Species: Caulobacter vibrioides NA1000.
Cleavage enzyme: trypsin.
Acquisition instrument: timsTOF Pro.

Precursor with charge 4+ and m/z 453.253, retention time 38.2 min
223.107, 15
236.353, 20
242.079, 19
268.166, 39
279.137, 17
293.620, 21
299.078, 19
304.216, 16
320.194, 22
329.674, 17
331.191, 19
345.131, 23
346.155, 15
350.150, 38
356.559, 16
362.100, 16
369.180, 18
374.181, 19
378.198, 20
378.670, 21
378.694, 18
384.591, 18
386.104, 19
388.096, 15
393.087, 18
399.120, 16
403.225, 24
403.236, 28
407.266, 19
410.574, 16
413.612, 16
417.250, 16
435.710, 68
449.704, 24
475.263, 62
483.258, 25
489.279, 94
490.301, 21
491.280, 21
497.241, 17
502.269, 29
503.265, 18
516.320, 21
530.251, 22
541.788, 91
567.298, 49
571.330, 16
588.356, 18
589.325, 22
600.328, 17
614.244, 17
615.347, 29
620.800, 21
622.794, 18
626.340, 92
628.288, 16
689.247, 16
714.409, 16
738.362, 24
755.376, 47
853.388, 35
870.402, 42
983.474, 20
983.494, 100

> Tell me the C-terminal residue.
The residue is lysine (K).

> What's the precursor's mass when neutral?
The calculation (m/z − 1.00728) × 4 returns 1808.983 Da.

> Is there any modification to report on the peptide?
Modifications to report: none.

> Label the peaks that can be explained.
  268.166 b3
  378.198 y6(2+)
  435.710 y7(2+)
  489.279 y4
  502.269 int PGLYA
  541.788 y9(2+)
  589.325 y10-18(2+)
  615.347 b6
  626.340 y5
  738.362 y6-17
  755.376 y6
  853.388 y7-17
  870.402 y7
  983.494 y8

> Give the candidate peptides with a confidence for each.
  LPGLYAIVLDEHGERK - 99%

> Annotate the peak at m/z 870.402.
The peak at m/z 870.402 belongs to y7, i.e. the last 7 residues (DEHGERK), charge 1+.

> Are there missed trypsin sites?
1, on the C-terminal side of R15.

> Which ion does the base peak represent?
The peak at m/z 983.494 belongs to y8, i.e. the last 8 residues (LDEHGERK), charge 1+.

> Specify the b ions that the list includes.
b3 and b6.